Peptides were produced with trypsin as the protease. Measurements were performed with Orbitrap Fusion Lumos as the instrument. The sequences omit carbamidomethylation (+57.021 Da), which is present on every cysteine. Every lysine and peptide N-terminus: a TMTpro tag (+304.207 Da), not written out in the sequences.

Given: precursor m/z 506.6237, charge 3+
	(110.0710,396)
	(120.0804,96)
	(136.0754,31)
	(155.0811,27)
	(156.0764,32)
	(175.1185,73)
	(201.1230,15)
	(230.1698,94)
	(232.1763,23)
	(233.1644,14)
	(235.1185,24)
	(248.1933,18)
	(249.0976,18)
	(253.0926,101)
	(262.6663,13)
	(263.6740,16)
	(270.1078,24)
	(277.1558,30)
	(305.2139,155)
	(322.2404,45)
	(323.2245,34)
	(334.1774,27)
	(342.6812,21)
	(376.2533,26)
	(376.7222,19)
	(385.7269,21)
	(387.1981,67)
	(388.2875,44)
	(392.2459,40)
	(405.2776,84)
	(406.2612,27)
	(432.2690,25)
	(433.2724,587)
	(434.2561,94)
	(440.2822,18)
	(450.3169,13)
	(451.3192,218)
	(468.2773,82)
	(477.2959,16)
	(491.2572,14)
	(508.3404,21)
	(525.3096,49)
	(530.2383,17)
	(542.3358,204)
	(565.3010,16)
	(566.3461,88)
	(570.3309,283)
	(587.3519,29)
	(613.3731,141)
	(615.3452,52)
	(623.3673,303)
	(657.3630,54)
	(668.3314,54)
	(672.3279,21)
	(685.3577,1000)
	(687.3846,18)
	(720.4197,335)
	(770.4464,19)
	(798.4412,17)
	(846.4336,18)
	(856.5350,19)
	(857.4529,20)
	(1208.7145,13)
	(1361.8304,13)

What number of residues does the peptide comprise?
It contains 8 residues.

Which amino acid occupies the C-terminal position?
The residue is lysine (K).

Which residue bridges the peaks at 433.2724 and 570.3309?
Observed difference: 137.0585. Matching residue: histidine (H). Residue mass: 137.0589.

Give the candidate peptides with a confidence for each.
1. QHDLPGDK - 99%

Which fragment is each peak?
451.3192 = y1 +K; 566.3461 = y2 +D; 623.3673 = y3 +G; 720.4197 = y4 +P; 433.2724 = b1 +Q; 570.3309 = b2 +H; 685.3577 = b3 +D; 798.4412 = b4 +L; 277.1558 = b2-NH3^2; 668.3314 = b3-NH3; 334.1774 = b3-H2O^2; 405.2776 = a1; 542.3358 = a2; 657.3630 = a3; 770.4464 = a4; 155.0811 = internal PG; 253.0926 = internal HD; 270.1078 = internal PGD; 110.0710 = immonium H; 305.2139 = whole tag

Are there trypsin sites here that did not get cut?
No.

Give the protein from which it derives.
Fatty acid desaturase 3 (Fads3, Q9JJE7), residues 34 to 41.